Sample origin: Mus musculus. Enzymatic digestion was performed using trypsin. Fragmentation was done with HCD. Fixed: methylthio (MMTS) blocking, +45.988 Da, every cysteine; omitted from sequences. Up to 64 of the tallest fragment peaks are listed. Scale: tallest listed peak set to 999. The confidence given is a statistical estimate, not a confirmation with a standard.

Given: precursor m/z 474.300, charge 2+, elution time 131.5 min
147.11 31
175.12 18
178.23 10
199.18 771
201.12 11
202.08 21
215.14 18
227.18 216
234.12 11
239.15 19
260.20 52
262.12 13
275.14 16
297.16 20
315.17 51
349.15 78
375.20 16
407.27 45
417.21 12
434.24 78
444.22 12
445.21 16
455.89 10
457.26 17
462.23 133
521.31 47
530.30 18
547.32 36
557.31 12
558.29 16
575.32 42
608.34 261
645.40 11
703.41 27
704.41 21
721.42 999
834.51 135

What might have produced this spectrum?
LIISNFLK
P(correct): 0.99

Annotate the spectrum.
y1 147.11
y2 260.20
y3 407.27
y4 521.31
y5 608.34
y6 721.42
y7 834.51
b2 227.18
y6-H2O 703.41
a2 199.18
IS internal 201.12
SN internal 202.08
NF-CO internal 234.12
NF internal 262.12
ISN-H2O internal 297.16
ISN internal 315.17
SNF internal 349.15
NFL internal 375.20
ISNF internal 462.23

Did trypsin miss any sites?
Missed cleavages: none.

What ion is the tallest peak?
m/z 721.42 is assigned as y6, that is, the last 6 residues (ISNFLK), charge 1+.

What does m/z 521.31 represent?
m/z 521.31 is assigned as y4, that is, the last 4 residues (NFLK), charge 1+.